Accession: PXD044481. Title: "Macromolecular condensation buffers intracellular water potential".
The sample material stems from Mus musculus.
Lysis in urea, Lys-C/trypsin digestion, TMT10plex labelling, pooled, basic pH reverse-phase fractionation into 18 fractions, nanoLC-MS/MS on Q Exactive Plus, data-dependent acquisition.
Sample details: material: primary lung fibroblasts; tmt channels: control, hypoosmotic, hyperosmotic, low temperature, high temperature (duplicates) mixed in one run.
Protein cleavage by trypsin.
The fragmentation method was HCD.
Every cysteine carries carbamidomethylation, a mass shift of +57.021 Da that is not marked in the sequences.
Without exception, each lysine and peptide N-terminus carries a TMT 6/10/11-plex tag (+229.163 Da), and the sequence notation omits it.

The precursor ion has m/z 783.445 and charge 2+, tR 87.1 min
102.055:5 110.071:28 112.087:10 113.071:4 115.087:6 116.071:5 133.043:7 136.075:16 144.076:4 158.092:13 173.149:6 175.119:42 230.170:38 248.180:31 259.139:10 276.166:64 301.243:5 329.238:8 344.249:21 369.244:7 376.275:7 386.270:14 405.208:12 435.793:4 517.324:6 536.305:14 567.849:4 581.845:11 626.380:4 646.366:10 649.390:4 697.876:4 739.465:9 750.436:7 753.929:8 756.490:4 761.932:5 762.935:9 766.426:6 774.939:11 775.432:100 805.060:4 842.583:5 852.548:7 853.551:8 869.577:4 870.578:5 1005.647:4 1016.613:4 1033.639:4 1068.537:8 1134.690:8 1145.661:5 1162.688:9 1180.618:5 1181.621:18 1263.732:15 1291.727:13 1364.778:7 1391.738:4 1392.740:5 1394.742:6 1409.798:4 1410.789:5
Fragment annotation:
175.119	y1 +R
276.166	y2 +T
405.208	y3 +E
1180.618	y10
386.270	b1 +R
756.490	b5
869.577	b6 +I
158.092	y1-NH3
259.139	y2-NH3
626.380	b4-NH3
739.465	b5-NH3
852.548	b6-NH3
102.055	immonium E
112.087	immonium R-NH3
136.075	immonium Y
230.170	intact tag
853.551	b6-NH3 iso1
870.578	b6 iso1
Top candidate: RISGLIYEETR (prob. 99%)
Share of listed intensity explained: 36%
Backbone bonds with an ion: 6 of 10